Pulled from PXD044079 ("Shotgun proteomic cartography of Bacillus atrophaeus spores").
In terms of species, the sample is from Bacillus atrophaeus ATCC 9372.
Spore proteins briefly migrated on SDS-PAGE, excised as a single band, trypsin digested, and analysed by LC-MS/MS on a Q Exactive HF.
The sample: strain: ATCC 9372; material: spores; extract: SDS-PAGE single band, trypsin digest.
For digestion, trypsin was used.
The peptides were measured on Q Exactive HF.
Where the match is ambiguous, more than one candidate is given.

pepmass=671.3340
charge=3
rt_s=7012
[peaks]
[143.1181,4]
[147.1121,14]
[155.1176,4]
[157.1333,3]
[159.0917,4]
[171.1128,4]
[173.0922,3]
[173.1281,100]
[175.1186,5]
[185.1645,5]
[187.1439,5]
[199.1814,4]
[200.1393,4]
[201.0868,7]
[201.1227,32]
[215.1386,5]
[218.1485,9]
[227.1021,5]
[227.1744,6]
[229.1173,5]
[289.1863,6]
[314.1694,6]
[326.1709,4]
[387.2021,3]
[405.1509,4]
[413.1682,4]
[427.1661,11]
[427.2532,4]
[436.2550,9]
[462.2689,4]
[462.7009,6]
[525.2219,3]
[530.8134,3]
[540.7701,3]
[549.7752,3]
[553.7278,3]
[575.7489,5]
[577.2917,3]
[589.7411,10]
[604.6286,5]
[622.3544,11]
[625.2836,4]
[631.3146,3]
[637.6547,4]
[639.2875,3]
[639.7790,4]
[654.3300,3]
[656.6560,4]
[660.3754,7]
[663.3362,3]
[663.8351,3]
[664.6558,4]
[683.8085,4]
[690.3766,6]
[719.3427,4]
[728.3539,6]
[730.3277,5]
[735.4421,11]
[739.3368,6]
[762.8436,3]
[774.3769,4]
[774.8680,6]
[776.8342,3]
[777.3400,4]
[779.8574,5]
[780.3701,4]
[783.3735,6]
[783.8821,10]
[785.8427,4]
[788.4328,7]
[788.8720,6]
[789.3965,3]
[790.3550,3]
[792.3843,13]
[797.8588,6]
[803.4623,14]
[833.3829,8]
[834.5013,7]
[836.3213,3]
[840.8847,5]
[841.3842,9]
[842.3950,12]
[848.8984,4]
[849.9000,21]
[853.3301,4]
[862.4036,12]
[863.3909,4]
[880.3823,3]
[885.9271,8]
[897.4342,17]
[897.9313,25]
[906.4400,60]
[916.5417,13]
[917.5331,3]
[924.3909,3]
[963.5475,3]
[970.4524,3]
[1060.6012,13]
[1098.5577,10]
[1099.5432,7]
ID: TVLDEEQVPEVLSVFAAK, carrying a calcium ion in place of two protons (+37.947 Da) at an undetermined site
Estimated confidence: strong, 90%
Precursor neutral mass: 2010.980 Da
Explained peaks:
173.1281 → a2
906.4400 → y16^2+
201.1227 → b2
897.9313 → y16-NH3^2+
849.9000 → y15^2+
897.4342 → y16-H2O^2+
147.1121 → y1
1060.6012 → y10
792.3843 → y14^2+
622.3544 → y6
735.4421 → y7
783.8821 → y14-H2O^2+ isotope
218.1485 → y2
436.2550 → y4
841.3842 → y15-NH3^2+
834.5013 → y8
289.1863 → y3
783.3735 → y14-H2O^2+
227.1021 → internal PE
229.1173 → internal LD
840.8847 → y15-H2O^2+
604.6286 → y16^3+
719.3427 → y13-NH3^2+
200.1393 → y2-H2O
853.3301 → b7
637.6547 → y17^3+
326.1709 → internal VPE
963.5475 → y9